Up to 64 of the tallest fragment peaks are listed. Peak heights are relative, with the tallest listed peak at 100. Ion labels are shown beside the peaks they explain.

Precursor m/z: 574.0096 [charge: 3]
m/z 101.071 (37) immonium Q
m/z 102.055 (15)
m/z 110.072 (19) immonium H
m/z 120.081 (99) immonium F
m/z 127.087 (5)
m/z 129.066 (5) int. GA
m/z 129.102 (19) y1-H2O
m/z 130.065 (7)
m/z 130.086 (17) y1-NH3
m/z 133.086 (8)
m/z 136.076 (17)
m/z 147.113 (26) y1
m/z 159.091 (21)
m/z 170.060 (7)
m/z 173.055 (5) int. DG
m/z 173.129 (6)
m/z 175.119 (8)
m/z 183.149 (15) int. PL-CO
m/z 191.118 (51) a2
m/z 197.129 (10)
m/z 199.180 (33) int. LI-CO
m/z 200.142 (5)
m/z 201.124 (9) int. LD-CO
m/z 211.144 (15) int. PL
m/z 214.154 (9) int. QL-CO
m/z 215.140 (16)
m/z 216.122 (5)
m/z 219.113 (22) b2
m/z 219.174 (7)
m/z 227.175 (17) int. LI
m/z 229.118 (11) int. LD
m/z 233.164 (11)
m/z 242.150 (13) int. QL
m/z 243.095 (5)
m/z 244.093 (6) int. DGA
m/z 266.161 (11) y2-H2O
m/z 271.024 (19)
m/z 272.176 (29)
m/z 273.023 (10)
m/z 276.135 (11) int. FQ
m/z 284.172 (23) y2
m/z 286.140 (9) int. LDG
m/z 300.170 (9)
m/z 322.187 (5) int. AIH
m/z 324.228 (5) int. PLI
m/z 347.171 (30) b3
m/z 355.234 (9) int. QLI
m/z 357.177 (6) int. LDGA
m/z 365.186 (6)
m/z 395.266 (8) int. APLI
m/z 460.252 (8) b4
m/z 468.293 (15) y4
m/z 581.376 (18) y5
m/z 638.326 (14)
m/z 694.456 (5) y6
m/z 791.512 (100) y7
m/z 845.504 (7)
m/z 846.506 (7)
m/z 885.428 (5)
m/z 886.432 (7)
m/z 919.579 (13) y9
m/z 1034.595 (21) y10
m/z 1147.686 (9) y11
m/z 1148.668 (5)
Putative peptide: AFQLILDGAPLIAIHK (confidence 99%)
Calculated monoisotopic mass: 1719.0083 Da
Mass error: -0.8 ppm
Explained intensity: 73%
Backbone bonds with an ion: 12 of 15
From protein: Haloacid dehalogenase-like hydrolase domain-containing protein 2 (hdhd2, Q5BJJ5)
Observed mass: 1719.007 Da

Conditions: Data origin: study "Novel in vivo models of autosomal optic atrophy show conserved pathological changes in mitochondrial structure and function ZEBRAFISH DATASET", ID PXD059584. Taxon: Danio rerio. Sample details: material: larval heads. The protein sample was treated with trypsin for digestion. Spectrometer: Q Exactive. Where isotope peaks gave a fragment's charge, it was converted to its singly charged m/z.